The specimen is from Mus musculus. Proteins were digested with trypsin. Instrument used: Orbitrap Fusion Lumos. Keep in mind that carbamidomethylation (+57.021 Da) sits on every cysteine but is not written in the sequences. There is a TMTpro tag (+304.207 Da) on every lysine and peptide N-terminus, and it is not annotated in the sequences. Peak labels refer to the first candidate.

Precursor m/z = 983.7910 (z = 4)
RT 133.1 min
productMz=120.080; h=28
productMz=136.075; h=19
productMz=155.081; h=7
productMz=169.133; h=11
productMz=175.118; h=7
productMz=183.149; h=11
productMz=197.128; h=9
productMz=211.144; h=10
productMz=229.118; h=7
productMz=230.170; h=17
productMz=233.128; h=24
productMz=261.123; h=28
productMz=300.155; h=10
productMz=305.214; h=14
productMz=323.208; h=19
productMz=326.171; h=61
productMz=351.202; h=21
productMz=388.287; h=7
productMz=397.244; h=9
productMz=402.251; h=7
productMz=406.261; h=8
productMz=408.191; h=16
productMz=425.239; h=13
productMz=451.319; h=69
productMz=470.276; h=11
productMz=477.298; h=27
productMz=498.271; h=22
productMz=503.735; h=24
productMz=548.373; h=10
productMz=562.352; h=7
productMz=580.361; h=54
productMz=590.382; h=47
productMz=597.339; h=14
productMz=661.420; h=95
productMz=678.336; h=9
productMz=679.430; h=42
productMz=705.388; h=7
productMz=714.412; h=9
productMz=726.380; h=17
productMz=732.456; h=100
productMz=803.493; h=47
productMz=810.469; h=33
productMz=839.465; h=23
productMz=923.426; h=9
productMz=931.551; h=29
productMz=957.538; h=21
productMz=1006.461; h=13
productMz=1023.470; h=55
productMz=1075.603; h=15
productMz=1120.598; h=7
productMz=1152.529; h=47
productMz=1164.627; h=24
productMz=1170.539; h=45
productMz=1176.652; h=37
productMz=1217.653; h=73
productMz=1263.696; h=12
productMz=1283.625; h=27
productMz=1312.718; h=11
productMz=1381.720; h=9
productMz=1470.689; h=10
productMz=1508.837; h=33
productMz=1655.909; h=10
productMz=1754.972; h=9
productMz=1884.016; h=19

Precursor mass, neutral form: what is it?
In daltons, 3931.135, from (m/z − 1.00728) × 4.

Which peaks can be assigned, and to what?
451.319 y1 +K; 580.361 y2 +E; 679.430 y3 +V; 810.469 y4 +M; 957.538 y5 +F; 1120.598 y6 +Y; 1217.653 y7 +P; 406.261 b1 +T; 477.298 b2 +A; 590.382 b3 +I; 661.420 b4 +A; 732.456 b5 +A; 803.493 b6 +A; 931.551 b7 +Q; 1075.603 b9 +SG; 1176.652 b10 +T; 562.352 y2-H2O; 1312.718 b12-H2O; 1508.837 b14-H2O; 1655.909 b15-H2O; 1754.972 b16-H2O; 1884.016 b17-H2O; 155.081 internal PG; 169.133 internal PV-CO; 183.149 internal LP-CO; 197.128 internal PV; 211.144 internal LP; 229.118 internal VE; 233.128 internal YP-CO; 261.123 internal YP; 326.171 internal PLD; 351.202 internal PGPV; 408.191 internal PYF; 425.239 internal PLDV; 498.271 internal PGPVF; 597.339 internal PGPVFV; 120.080 Imm-F; 136.075 Imm-Y; 305.214 tag ion

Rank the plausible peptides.
TAIAAAQSGTPGPVFVELPLDVLYPYFMVEK - confident, 99%